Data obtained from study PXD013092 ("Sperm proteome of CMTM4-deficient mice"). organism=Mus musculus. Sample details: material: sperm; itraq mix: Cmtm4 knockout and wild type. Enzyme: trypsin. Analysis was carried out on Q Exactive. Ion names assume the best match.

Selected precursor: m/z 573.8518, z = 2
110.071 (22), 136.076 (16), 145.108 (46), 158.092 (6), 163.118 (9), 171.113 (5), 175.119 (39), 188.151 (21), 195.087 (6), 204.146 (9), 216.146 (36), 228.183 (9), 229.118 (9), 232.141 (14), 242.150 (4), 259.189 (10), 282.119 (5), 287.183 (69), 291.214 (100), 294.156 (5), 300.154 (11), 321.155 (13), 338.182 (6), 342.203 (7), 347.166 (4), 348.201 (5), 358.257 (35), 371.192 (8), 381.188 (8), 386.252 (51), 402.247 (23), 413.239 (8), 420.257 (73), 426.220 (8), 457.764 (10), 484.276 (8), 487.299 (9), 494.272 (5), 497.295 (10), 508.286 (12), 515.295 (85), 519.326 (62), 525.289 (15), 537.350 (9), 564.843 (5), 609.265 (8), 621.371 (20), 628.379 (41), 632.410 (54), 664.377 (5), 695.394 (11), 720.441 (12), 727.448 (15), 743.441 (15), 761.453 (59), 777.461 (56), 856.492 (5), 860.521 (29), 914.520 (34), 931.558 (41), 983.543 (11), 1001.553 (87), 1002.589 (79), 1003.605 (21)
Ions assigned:
intact tag: 145.108
int AV: 171.113
a1: 188.151
b1: 216.146
int VE: 229.118
a2: 259.189
b2: 287.183
y1: 291.214
int AVE: 300.154
int VEL: 342.203
a3: 358.257
b3: 386.252
y2-H2O: 402.247
int AVEL: 413.239
y2: 420.257
a4: 487.299
b4: 515.295
y3: 519.326
precursor-H2O^2+: 564.843
b5: 628.379
y4: 632.410
b6: 727.448
y5-H2O: 743.441
y5: 761.453
b7: 856.492
y6: 860.521
y7: 931.558
Proposed sequence: [iTRAQ4plex]-AAVELVEK[iTRAQ4plex] - very strong
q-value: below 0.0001 | Precursor neutral mass: 1145.689 Da